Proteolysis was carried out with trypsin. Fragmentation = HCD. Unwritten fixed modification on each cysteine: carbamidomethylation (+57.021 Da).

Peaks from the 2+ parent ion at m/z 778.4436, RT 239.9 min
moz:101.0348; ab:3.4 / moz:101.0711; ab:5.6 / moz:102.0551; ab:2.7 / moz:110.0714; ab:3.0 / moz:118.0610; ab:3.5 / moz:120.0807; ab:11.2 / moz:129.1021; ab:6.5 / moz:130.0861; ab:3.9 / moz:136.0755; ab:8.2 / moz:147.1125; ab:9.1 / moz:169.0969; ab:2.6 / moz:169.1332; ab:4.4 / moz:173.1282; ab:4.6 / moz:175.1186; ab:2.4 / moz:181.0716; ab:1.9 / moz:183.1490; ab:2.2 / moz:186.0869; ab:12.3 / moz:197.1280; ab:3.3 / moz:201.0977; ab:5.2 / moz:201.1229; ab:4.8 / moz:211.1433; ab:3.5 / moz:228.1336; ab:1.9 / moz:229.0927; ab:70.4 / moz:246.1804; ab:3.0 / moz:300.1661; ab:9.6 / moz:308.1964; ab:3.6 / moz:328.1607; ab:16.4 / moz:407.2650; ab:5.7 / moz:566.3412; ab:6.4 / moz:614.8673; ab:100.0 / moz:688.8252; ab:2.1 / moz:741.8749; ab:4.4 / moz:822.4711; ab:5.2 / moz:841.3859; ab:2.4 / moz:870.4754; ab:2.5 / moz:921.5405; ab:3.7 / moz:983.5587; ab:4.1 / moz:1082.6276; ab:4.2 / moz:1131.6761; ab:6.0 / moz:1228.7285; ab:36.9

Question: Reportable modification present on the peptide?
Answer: Yes: carbamylation on the N-terminus.

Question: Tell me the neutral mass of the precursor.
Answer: 1554.873 Da, calculated as (m/z − 1.00728) × 2.

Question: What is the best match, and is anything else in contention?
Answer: (carb)-GQVPPLVTTNFLVK (confidence 0.99)

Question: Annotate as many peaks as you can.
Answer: 101.0348 (b1), 101.0711 (imm(Q)), 120.0807 (imm(F)), 129.1021 (y1-H2O), 130.0861 (y1-NH3), 147.1125 (y1), 169.1332 (int VP-CO), 173.1282 (int VT-CO), 183.1490 (int PL-CO), 197.1280 (int VP), 201.0977 (a2), 201.1229 (int VT), 211.1433 (int PL), 228.1336 (int QV), 229.0927 (b2), 246.1804 (y2), 300.1661 (a3), 308.1964 (int PPL), 328.1607 (b3), 407.2650 (int VPPL), 566.3412 (y10^2), 614.8673 (y11^2), 822.4711 (y7), 921.5405 (y8), 1131.6761 (y10), 1228.7285 (y11)

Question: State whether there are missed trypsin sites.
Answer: No missed cleavages.

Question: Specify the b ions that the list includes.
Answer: b1, b2 and b3.

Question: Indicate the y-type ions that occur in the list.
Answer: y1, y2, y7, y8, y10 and y11.